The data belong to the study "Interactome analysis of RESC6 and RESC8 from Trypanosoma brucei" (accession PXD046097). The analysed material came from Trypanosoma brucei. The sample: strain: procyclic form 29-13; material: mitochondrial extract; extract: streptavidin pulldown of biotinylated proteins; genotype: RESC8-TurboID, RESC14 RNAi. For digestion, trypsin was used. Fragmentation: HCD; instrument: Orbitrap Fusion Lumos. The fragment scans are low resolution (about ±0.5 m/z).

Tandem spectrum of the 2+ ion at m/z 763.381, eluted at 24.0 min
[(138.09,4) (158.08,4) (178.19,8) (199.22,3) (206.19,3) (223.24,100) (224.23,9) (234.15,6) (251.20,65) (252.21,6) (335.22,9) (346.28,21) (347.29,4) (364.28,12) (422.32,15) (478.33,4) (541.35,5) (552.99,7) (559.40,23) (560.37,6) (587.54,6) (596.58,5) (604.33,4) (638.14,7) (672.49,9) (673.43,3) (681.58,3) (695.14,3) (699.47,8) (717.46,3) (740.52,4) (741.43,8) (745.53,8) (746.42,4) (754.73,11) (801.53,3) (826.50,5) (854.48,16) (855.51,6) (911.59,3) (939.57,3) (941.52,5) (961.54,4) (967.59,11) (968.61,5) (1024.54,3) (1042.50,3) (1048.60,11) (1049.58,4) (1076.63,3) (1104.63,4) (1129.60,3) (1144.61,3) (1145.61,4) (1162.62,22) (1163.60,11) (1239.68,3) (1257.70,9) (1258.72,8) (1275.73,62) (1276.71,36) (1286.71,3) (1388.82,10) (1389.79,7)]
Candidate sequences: {"HIINSC(cam)EIHSTSK": "almost certain"}
Modified residues: carbamidomethylation on C6
Chemical formula: C63H104N20O22S
Theoretical neutral mass: 1524.7355 Da
Explained intensity: 79%
Bonds covered: 11 of 12
Protein's organism: Trypanosoma brucei
Precursor neutral mass: 1524.747 Da
Order taken from the database: S12-K13
Annotated peaks: 234.15: y2, 335.22: y3, 422.32: y4, 559.40: y5, 672.49: y6, 801.53: y7, 961.54: y8, 1048.60: y9, 1162.62: y10, 1275.73: y11, 1388.82: y12, 695.14: y12 2+, 251.20: b2, 364.28: b3, 478.33: b4, 854.48: b7, 967.59: b8, 1104.63: b9, 541.35: y5-H2O, 1144.61: y10-H2O, 1145.61: y10-NH3, 1257.70: y11-H2O, 346.28: b3-H2O, 223.24: a2, 826.50: a7, 939.57: a8, 1076.63: a9, 754.73: parent-H2O 2+, 560.37: y5 13C, 673.43: y6 13C, 855.51: b7 13C, 968.61: b8 13C, 1049.58: y9 13C, 1163.60: y10 13C, 1276.71: y11 13C, 1389.79: y12 13C